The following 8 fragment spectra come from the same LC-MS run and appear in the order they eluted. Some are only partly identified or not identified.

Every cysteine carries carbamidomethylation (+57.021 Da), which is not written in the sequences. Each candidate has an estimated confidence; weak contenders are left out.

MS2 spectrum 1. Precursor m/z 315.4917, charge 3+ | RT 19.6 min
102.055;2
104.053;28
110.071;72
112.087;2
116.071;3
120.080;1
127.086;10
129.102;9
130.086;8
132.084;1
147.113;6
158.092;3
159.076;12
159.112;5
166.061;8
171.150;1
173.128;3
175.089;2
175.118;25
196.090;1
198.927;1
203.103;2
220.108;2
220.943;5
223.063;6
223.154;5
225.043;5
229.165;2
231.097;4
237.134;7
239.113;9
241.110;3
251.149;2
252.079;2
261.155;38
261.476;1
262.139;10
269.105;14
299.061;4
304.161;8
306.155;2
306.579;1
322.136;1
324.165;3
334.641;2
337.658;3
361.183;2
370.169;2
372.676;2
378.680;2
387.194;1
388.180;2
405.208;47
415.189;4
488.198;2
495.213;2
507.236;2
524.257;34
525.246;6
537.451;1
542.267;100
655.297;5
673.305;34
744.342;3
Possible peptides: {"LSAMHTER": "99%"}
Matched peaks: 102.055 = immonium E; 104.053 = immonium M; 110.071 = immonium H; 112.087 = immonium R-NH3; 158.092 = y1-NH3; 159.076 = int(SA); 173.128 = a2; 175.118 = y1; 203.103 = int(TE-CO); 231.097 = int(TE); 239.113 = int(HT); 241.110 = int(MH-CO); 269.105 = int(MH); 304.161 = y2; 372.676 = y6++; 387.194 = y3-H2O; 388.180 = y3-NH3; 405.208 = y3; 524.257 = y4-H2O; 525.246 = y4-NH3; 542.267 = y4; 655.297 = y5-H2O; 673.305 = y5; 744.342 = y6

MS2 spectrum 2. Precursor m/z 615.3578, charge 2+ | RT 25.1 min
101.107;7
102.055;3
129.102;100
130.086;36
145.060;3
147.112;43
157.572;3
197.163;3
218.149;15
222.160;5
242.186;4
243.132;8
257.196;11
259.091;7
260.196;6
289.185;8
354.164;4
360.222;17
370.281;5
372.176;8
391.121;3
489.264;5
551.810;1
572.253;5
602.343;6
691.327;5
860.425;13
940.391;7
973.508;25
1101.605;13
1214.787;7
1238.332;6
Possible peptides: {"KKIEELEAAAK": "99%"}
Matched peaks: 101.107 = a1; 102.055 = immonium E; 129.102 = y1-H2O; 130.086 = y1-NH3; 147.112 = y1; 218.149 = y2; 242.186 = int(KI); 243.132 = int(IE); 257.196 = b2; 259.091 = int(EE); 289.185 = y3; 354.164 = int(IEE-H2O); 360.222 = y4; 370.281 = b3; 372.176 = int(IEE); 489.264 = y5; 602.343 = y6; 860.425 = y8; 973.508 = y9; 1101.605 = y10

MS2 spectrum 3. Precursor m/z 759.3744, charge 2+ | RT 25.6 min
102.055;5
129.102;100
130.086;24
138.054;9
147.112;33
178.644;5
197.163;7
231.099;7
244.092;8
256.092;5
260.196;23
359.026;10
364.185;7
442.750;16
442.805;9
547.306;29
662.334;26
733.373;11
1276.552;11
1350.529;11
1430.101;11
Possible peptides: {"KLNENDAADGTEIK": "90%"}
Matched peaks: 102.055 = immonium E; 129.102 = y1-H2O; 130.086 = y1-NH3; 147.112 = y1; 231.099 = int(TE); 244.092 = int(NE); 260.196 = y2; 547.306 = y5; 662.334 = y6; 733.373 = y7; 1276.552 = y12

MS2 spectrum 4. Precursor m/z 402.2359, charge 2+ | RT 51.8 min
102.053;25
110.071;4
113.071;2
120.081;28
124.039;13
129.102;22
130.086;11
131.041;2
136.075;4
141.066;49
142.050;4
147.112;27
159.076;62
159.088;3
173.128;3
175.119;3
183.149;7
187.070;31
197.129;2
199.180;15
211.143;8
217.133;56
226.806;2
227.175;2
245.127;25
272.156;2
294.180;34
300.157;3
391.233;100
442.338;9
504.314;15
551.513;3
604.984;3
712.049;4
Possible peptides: {"GELLPFK": "99%"}
Matched peaks: 102.053 = immonium E; 120.081 = immonium F; 129.102 = y1-H2O; 130.086 = y1-NH3; 147.112 = y1; 159.076 = a2; 183.149 = int(LP-CO); 187.070 = b2; 199.180 = int(LL-CO); 211.143 = int(LP); 217.133 = int(PF-CO); 227.175 = int(LL); 245.127 = int(PF); 272.156 = a3; 294.180 = y2; 300.157 = b3; 391.233 = y3; 504.314 = y4

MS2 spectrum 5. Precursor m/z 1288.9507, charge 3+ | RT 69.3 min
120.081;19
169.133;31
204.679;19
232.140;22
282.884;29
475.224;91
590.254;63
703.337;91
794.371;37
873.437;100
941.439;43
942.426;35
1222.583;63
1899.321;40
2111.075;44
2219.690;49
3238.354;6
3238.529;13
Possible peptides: {"GVHSANDIFASGTAVSGNSFPVNENGIYSVAVLDNEGR": "60%"}
Matched peaks: 120.081 = immonium F; 232.140 = y2; 475.224 = y4; 590.254 = y5; 703.337 = y6; 794.371 = b8; 873.437 = y8; 941.439 = b9; 1222.583 = y11

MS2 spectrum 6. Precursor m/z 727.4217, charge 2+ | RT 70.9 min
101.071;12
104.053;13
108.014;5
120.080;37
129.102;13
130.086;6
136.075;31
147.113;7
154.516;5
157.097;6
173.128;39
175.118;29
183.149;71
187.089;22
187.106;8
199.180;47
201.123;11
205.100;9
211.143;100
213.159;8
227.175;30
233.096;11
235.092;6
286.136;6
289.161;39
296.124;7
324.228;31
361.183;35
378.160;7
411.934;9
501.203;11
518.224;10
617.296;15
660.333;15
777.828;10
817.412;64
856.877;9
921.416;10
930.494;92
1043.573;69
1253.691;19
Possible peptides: {"TVPLIISLVNDNR": "99%"}
Matched peaks: 173.128 = a2; 175.118 = y1; 201.123 = b2; 289.161 = y2; 324.228 = int(PLI); 501.203 = y4-NH3; 518.224 = y4; 617.296 = y5; 817.412 = y7; 930.494 = y8; 1043.573 = y9; 1253.691 = y11

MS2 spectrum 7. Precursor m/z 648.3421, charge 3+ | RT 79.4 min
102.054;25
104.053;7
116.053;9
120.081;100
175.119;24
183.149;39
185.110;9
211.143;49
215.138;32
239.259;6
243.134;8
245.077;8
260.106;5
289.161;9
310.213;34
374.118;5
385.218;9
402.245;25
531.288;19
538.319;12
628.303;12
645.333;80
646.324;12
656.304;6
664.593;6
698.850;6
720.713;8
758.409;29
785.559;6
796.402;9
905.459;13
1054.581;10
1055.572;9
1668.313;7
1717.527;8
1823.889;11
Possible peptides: {"LEPLVIDEEFINELNR": "90%"}
Matched peaks: 102.054 = immonium E; 120.081 = immonium F; 175.119 = y1; 183.149 = int(PL-CO); 211.143 = int(PL); 215.138 = a2; 243.134 = b2; 245.077 = int(DE); 289.161 = y2; 310.213 = int(PLV); 374.118 = int(DEE); 385.218 = y3-NH3; 402.245 = y3; 531.288 = y4; 538.319 = int(PLVID); 628.303 = y5-NH3; 645.333 = y5; 758.409 = y6

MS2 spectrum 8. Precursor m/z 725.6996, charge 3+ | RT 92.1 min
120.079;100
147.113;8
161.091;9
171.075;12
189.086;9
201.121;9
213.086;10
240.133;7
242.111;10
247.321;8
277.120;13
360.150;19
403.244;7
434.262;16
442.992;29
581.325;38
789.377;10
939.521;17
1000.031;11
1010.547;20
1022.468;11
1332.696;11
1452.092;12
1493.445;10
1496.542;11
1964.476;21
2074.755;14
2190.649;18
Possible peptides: {"TSGNIDSIFETAASTVFSSLK": "90%"}
Matched peaks: 120.079 = immonium F; 147.113 = y1; 161.091 = a2; 171.075 = b2-H2O; 189.086 = b2; 201.121 = int(SI); 277.120 = int(FE); 360.150 = b4; 434.262 = y4; 581.325 = y5; 939.521 = y9; 1010.547 = y10

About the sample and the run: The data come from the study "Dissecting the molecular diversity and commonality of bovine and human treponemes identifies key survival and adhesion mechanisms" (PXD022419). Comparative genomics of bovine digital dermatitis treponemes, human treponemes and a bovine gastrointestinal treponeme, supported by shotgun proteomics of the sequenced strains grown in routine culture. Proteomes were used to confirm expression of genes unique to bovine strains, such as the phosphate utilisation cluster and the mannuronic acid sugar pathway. Recorded for this sample: material: cell pellet. Digested with trypsin. Instrument for these spectra: Q Exactive.